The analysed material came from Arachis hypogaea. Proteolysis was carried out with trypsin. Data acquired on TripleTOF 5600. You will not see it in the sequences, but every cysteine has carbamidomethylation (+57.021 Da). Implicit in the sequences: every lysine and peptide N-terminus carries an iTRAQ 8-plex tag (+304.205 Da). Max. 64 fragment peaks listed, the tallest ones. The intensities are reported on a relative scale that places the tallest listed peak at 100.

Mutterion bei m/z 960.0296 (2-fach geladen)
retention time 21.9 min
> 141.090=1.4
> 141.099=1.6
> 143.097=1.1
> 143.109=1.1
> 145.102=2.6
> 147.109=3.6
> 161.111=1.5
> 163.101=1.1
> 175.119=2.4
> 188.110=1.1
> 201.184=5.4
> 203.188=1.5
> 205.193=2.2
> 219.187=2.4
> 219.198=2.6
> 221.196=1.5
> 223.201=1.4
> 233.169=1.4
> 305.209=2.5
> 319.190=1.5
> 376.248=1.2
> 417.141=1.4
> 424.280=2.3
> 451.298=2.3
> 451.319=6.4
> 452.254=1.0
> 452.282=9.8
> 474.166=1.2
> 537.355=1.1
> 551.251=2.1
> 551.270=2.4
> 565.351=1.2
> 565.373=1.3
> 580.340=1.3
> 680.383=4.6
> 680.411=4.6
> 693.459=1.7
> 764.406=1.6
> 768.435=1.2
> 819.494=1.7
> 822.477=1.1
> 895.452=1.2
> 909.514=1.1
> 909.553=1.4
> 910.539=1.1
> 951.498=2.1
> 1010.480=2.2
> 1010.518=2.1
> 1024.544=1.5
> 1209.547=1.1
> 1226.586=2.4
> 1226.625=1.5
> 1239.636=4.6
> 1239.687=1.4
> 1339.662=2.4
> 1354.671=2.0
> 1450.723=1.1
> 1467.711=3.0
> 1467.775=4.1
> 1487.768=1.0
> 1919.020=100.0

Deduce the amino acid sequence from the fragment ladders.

The uncharged mass of the precursor at m/z 960.0296 (2+) is 1918.045 Da.

Beginning at water plus a proton (19.018), read the y ions from the C-terminus:
y1 451.319: +432.301 = K(+304.21)
y? 822.477: +371.158 = an unassigned stretch
y? 909.514: +87.037 = S
y? 1024.544: +115.030 = D
y? 1239.636: +215.092 = a gap (could be N + T, or Q + S, in either order)
y? 1354.671: +115.035 = D
y? 1467.775: +113.104 = L/I
Mass difference, last y ion to MH+: 451.28 = F with the terminal +304.21

b ladder from the N-terminus, baseline proton = 1.007:
b1 452.282: +451.275 = F with the terminal +304.21
b2 565.373: +113.091 = L/I
b3 680.383: +115.010 = D
b? 1010.518: +330.135 = an unassigned stretch
b? 1226.586: +216.068 = a gap (could be D + T, or E + S, in either order)
b? 1339.662: +113.076 = L/I
Last b ion to whole peptide (MH+, less water): 561.38 = an unassigned stretch

Joining the ladders at b 1226.586 and y 822.477: 129.00 = E
Joining the ladders at b 1339.662 and y 451.319: 129.08 = E

Reading, N- to C-terminus: FLD{215.092}DSELEK (unresolved stretches are given as masses). I and L are not distinguished.

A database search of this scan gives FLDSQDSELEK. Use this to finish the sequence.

215.092 Da is SQ, whose residues add up to 215.091.
Whole peptide: calculated 1918.014 Da, measured 1918.045.

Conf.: secure, 99%
Assignments: 451.319: y1 | 822.477: y4 | 909.514: y5 | 1024.544: y6 | 1239.636: y8 | 1354.671: y9 | 1467.775: y10 | 452.282: b1 | 565.373: b2 | 680.383: b3 | 1010.518: b6 | 1226.586: b8 | 1339.662: b9 | 1209.547: b8-NH3 | 1450.723: b10-H2O | 424.280: a1 | 951.498: p-NH3 2+ | 1919.020: p